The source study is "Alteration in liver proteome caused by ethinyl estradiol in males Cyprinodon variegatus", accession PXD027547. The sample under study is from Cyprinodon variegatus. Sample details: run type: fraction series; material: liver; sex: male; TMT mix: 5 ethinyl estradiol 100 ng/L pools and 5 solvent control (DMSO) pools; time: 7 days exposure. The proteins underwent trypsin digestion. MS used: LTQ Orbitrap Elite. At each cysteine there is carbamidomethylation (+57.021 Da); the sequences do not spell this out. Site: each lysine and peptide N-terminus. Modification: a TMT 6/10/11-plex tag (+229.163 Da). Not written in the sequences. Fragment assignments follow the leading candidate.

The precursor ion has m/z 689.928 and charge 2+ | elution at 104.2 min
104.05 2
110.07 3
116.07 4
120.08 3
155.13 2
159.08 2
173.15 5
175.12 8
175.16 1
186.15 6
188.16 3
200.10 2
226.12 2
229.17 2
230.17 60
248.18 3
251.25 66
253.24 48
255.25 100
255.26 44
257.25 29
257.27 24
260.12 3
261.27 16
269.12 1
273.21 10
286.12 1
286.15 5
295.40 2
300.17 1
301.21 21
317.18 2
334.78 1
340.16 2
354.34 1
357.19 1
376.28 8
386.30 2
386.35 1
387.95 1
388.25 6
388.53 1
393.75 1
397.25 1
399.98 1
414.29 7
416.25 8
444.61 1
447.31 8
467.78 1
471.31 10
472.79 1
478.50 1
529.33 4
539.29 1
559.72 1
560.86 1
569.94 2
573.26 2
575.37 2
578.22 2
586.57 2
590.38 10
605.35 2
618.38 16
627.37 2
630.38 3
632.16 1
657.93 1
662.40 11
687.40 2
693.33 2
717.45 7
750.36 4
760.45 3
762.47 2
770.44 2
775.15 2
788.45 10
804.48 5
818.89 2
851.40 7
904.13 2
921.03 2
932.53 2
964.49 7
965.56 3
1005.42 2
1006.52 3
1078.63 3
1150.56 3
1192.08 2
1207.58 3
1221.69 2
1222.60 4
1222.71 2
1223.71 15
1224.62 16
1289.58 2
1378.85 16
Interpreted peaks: 120.08 [Imm-F], 230.17 [intact tag], 273.21 [a1], 301.21 [b1], 376.28 [y1], 386.30 [a2], 414.29 [b2], 447.31 [y2], 471.31 [b3], 575.37 [y3], 590.38 [a4], 618.38 [b4], 662.40 [y4], 717.45 [b5], 804.48 [b6], 932.53 [b7], 965.56 [y7], 1078.63 [y8], 1378.85 [precursor]
Likeliest peptide: ALGFVSQAK
Reliability: very high
Modifications: only the fixed ones
Molecular formula: C58[13C]8H109N13[15N]2O16
Monoisotopic mass: 1377.8386 Da
Cleavages seen: 8 of 8
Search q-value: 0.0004
Protein match: Aldehyde dehydrogenase 9 family, member A1a, tandem duplicate 2 (A0A3Q2CWT6)
Organism: Cyprinodon variegatus
Observed mass: 1377.841 Da